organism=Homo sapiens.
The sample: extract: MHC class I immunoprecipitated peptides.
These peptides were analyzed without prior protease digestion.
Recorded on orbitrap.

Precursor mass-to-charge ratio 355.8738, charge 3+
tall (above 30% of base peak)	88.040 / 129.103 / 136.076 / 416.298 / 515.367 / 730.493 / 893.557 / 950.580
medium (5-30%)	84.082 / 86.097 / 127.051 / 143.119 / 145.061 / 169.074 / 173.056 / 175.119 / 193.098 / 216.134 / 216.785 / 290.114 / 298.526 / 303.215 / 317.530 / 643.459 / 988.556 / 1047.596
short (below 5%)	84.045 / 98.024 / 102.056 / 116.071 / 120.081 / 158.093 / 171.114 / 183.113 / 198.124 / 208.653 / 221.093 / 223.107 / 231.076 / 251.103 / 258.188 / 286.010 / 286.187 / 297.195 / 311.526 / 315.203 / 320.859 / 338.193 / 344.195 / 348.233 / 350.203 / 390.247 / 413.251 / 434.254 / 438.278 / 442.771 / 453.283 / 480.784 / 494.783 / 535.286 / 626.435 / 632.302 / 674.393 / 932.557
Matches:
#1 DGYSKVIKR, 99%
Mods: none
Formula: C47H80N14O14
Matched intensity: 77%
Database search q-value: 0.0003
Protein: Ankyrin-2 (ANK2, Q01484)
Position in protein: 3934-3942
Species: Homo sapiens
What each peak is:
175.12 y1
303.22 y2
416.30 y3
208.65 y3 2+
515.37 y4
258.19 y4 2+
643.46 y5
730.49 y6
893.56 y7
298.53 y7 3+
950.58 y8
317.53 y8 3+
173.06 b2
158.09 y1-NH3
286.19 y2-NH3
626.44 y5-NH3
438.28 y7-H2O 2+
632.30 b6-H2O
88.04 a1
145.06 a2
193.10 internal-GY-CO
198.12 internal-SK-H2O
216.13 internal-SK
221.09 internal-GY
223.11 internal-YS-CO
251.10 internal-YS
297.20 internal-SKV-H2O
315.20 internal-SKV
84.08 imm. K-NH3
86.10 imm. L/I
136.08 imm. Y